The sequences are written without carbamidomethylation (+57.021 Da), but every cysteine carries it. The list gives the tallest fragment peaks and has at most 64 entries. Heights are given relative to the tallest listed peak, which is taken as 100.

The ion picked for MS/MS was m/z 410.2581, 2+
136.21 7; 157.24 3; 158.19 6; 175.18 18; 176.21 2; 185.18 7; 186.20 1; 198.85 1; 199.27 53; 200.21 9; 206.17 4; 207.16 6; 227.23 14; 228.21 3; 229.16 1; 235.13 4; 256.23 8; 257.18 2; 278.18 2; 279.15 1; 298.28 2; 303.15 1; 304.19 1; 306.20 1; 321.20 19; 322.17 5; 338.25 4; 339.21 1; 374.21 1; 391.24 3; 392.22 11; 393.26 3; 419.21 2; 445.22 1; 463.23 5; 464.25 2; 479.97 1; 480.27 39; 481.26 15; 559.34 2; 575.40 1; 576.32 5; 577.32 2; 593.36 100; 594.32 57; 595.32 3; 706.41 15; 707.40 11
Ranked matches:
* IIIAAYR (confident)
Molecular formula: C39H66N10O9; Monoisotopic mass: 818.5014 Da; Precursor mass error: +0.3 ppm; Intensity explained: 69%; Taxon: Trichodesmium erythraeum; Precursor neutral mass: 818.502 Da
What each peak is:
- 136.21: imm(Y)
- 157.24: y1-H2O
- 158.19: y1-NH3
- 175.18: y1
- 199.27: a2
- 227.23: b2
- 321.20: y2-NH3
- 338.25: y2
- 391.24: y3-H2O
- 392.22: y3-NH3
- 463.23: y4-NH3
- 464.25: y4-NH3 iso1
- 480.27: y4
- 481.26: y4 iso1
- 576.32: y5-NH3
- 577.32: y5-NH3 iso1
- 593.36: y5
- 706.41: y6

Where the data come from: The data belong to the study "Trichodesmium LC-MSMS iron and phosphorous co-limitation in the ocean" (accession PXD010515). The sample derives from Trichodesmium erythraeum IMS101. Recorded for this sample: strain: IMS101. Protease for the digest: trypsin. Instrument used: Orbitrap Fusion. Expect fragment mass errors of up to 0.5 m/z.